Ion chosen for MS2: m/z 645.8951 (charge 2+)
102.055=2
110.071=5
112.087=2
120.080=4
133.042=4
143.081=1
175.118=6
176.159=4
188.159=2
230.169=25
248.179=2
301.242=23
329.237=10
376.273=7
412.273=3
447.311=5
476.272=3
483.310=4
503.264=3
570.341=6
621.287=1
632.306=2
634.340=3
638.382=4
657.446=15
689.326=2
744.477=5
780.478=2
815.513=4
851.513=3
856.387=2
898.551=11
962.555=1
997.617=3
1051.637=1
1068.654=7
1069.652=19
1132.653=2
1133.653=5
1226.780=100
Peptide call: [TMT6plex]-VM[Oxidation]ASPLAK[TMT6plex] 0.99
Modifications: a TMT 6/10/11-plex tag on the N-terminus, oxidation on M2 and a TMT 6/10/11-plex tag on K8
Elemental formula: C52[13C]8H105N11[15N]2O15S
Mass error: -2.0 ppm
Bonds covered: 6 of 7
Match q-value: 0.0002
Species: Nematostella vectensis
Assignments: tag ion at 230.17; a1 at 301.24; b1 at 329.24; y1 at 376.27; b2-CH4SO at 412.27; y2 at 447.31; b2 at 476.27; b3-CH4SO at 483.31; b4-CH4SO at 570.34; b4 at 634.34; y4 at 657.45; y5 at 744.48; b6-CH4SO at 780.48; y6 at 815.51; b7-CH4SO at 851.51; y7-CH4SO at 898.55; y7 at 962.56

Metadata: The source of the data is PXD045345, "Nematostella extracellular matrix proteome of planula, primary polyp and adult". Sample organism: Nematostella vectensis. Sample details: material: decellularized mesoglea (extracellular matrix). Protein digestion was performed with trypsin. Data acquired on Q Exactive.